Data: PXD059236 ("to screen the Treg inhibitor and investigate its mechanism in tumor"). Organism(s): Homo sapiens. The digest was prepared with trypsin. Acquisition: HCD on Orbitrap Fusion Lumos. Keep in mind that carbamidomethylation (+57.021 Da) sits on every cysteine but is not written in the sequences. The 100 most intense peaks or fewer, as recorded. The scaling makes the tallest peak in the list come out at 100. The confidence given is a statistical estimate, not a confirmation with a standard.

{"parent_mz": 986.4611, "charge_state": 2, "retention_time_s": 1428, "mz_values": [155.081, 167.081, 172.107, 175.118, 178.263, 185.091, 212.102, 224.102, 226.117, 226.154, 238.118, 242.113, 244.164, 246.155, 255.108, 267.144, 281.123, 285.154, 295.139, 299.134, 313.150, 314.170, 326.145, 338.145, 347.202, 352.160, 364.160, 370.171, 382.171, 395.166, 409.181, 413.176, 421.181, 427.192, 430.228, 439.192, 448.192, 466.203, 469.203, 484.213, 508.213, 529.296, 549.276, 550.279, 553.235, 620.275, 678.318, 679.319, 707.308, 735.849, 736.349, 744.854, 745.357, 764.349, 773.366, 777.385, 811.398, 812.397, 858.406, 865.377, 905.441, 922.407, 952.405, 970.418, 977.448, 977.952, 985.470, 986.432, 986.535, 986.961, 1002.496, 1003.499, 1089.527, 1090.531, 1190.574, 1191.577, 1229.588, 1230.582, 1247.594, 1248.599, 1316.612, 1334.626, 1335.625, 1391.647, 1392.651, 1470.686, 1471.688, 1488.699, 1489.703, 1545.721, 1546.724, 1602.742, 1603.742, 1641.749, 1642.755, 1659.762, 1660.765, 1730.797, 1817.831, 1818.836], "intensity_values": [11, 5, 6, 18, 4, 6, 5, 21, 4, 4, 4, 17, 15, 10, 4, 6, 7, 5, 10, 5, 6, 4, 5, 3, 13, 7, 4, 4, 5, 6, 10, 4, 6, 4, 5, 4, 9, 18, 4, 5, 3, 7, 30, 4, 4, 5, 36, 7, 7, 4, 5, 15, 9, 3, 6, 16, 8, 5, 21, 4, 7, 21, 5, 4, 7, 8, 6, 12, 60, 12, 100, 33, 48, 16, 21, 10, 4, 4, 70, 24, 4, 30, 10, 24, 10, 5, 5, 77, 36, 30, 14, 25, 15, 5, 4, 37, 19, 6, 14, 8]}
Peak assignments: 155.081 b2, 167.081 int(PS-H2O), 175.118 y1, 185.091 int(PS), 212.102 int(GGP), 224.102 b3-H2O, 226.117 int(PQ), 242.113 b3, 246.155 y2, 285.154 a4, 295.139 b4-H2O, 299.134 int(GPGS), 313.150 b4, 347.202 y3, 352.160 b5-H2O, 370.171 b5, 409.181 b6-H2O, 427.192 b6, 466.203 b7-H2O, 484.213 b7, 549.276 y4, 550.279 y4 M+1, 620.275 b9-H2O, 678.318 y5, 679.319 y5 M+1, 707.308 b10-H2O, 735.849 y14-H2O++, 736.349 y14-H2O++ M+1, 744.854 y14++, 745.357 y14++ M+1, 773.366 y15++, 777.385 y6, 865.377 b12-H2O, 905.441 y7, 952.405 b13-H2O, 970.418 b13, 977.448 prec-H2O++, 977.952 prec-H2O++ M+1, 1002.496 y8, 1003.499 y8 M+1, 1089.527 y9, 1090.531 y9 M+1, 1190.574 y10, 1191.577 y10 M+1, 1229.588 y11-H2O, 1230.582 y11-H2O M+1, 1247.594 y11, 1248.599 y11 M+1, 1316.612 y12-H2O, 1334.626 y12, 1335.625 y12 M+1, 1391.647 y13, 1392.651 y13 M+1, 1470.686 y14-H2O, 1471.688 y14-H2O M+1, 1488.699 y14, 1489.703 y14 M+1, 1545.721 y15, 1546.724 y15 M+1, 1602.742 y16, 1603.742 y16 M+1, 1641.749 y17-H2O, 1642.755 y17-H2O M+1, 1659.762 y17, 1660.765 y17 M+1, 1730.797 y18, 1817.831 y19, 1818.836 y19 M+1
Sequence: GPSAGGGPGSGTSPQVEW[+15.9949]TAR
Confidence: strong, 90%
Formula: C82H126N26O31; Calculated monoisotopic mass: 1970.9082 Da; Precursor error: -0.3 ppm; Explained intensity: 80%; Cleavages seen: 19 of 20; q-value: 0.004; From protein: Myosin-14 (MYH14, Q7Z406); Position in protein: 33-53; Protein's organism: Homo sapiens; Neutral mass: 1970.908 Da; Order not fixed by the main ion series: G1-P2